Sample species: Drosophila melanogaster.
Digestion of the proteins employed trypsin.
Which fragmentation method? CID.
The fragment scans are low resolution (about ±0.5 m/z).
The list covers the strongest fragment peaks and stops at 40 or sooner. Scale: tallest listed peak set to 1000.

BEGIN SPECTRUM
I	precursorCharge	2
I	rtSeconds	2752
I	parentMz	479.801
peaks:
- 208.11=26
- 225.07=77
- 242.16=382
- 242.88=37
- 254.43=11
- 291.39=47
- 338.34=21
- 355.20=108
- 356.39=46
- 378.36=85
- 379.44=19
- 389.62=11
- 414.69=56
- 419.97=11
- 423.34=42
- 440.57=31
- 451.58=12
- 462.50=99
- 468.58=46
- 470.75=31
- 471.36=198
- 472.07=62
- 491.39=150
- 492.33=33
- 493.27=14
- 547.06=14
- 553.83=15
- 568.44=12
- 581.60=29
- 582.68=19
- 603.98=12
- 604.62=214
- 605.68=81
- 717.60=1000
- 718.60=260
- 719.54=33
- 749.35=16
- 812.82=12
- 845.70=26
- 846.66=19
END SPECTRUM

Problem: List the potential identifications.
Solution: LQLLLSGSK - 0.99

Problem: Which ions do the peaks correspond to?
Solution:
  717.60 y7
  242.16 b2
  718.60 y7 iso1
  604.62 y6
  491.39 y5
  355.20 b3
  378.36 y4
  605.68 y6 iso1
  291.39 y3
  468.58 b4
  423.34 y8²⁺
  492.33 y5 iso1
  440.57 a4
  581.60 b5
  845.70 y8
  338.34 b3-NH3
  379.44 y4 iso1

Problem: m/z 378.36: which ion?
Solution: The annotation at m/z 378.36 is y4, which stands for the last 4 residues (SGSK), charge 1+.

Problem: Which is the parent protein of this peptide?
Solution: Polycomb protein esc (esc, Q24338), residues 183 to 191.

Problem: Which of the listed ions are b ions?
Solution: b2, b3, b4 and b5.